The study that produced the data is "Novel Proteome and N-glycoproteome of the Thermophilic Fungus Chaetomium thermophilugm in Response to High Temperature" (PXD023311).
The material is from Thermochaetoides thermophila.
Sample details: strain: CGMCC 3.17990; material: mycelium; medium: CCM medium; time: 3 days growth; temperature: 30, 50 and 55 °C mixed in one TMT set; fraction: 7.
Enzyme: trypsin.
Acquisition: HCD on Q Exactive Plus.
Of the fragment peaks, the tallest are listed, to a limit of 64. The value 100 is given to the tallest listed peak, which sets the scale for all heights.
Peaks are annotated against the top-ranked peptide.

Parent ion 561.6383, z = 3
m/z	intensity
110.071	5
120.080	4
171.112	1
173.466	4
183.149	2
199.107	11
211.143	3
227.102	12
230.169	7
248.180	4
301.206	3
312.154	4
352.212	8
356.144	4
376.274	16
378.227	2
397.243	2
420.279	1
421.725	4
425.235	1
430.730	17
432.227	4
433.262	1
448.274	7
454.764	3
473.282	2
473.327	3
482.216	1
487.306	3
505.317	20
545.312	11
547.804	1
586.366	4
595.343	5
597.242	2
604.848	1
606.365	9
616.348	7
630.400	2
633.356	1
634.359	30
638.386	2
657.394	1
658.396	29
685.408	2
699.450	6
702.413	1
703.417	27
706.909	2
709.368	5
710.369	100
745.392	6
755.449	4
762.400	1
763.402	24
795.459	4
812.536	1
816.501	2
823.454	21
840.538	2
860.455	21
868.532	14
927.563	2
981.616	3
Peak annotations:
- 376.27: y1
- 505.32: y2
- 634.36: y3
- 763.40: y4
- 860.46: y5
- 430.73: y5^2+
- 301.21: b1
- 448.27: b2
- 595.34: b3
- 710.37: b4
- 823.45: b5
- 487.31: y2-H2O
- 616.35: y3-H2O
- 745.39: y4-H2O
- 421.73: y5-H2O^2+
- 420.28: a2
- 795.46: a5
- 183.15: int. IP-CO
- 199.11: int. PE-CO
- 211.14: int. IP
- 227.10: int. PE
- 356.14: int. PEE
- 120.08: imm F
- 230.17: tag ion
Possible peptides:
#1 (tmt)-AFFDIPEEEK(tmt), probability 0.99
Modified residues: a TMT 6/10/11-plex tag on the N-terminus and a TMT 6/10/11-plex tag on K10; Molecular formula: C73[13C]8H121N13[15N]2O23; Calculated monoisotopic mass: 1681.8969 Da; Error: -2.3 ppm; Explained intensity: 65%; Bonds covered: 9 of 9; Protein match: Fe2OG dioxygenase domain-containing protein (CTHT_0058300, G0SCS9); Organism: Chaetomium thermophilum; Residues whose order the peaks leave open: none